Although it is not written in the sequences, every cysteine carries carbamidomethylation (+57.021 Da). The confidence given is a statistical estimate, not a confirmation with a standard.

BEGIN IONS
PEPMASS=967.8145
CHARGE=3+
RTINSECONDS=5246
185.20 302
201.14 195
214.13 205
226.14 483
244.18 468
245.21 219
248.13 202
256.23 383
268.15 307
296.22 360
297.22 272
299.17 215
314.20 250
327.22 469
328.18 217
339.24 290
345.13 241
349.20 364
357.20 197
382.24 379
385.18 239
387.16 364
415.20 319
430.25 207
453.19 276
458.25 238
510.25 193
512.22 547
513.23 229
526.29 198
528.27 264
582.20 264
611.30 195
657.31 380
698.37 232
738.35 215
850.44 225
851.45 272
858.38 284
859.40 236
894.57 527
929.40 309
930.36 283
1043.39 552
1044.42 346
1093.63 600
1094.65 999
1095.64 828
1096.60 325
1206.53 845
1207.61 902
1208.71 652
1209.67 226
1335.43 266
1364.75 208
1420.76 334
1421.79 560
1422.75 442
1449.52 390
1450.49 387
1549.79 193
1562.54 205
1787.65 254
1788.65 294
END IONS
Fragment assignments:
y(2) +TK	248.13
y(3) +T	349.20
y(4) +Y	512.22
y(5) +V	611.30
y(6) +S	698.37
y(7) +C	858.38
y(8) +A	929.40
y(9) +N	1043.39
y(10) +Y	1206.53
y(11) +E	1335.43
y(12) +N	1449.52
y(15)²⁺ +PQL	894.57
b(2) +LA	185.20
b(3) +A	256.23
b(4) +A	327.22
b(5) +M	458.25
b(15)-NH3	1549.79
b(20)-H2O²⁺	1093.63
a(4)	299.17
y(4)+i	513.23
y(9)+i	1044.42
y(12)+i	1450.49
Best hit: LAAAMPVAFLEPQLNEYNACSVYTTK
Reliability: confident
Monoisotopic mass: 2900.4089 Da | Matched intensity: 36% | Backbone bonds with an ion: 16 of 25 | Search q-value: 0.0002 | Species: Homo sapiens

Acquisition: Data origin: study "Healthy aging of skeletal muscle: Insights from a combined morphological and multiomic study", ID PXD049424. The sample originates from Homo sapiens. The sample: material: skeletal muscle biopsy; clinical group: healthy (no neuromuscular disorder); extract: whole tissue protein lysate, tryptic digest. The digest was prepared with trypsin. MS/MS on Orbitrap Fusion Lumos, fragmentation by HCD. Fragment masses are of low resolution, good to about 0.5 m/z.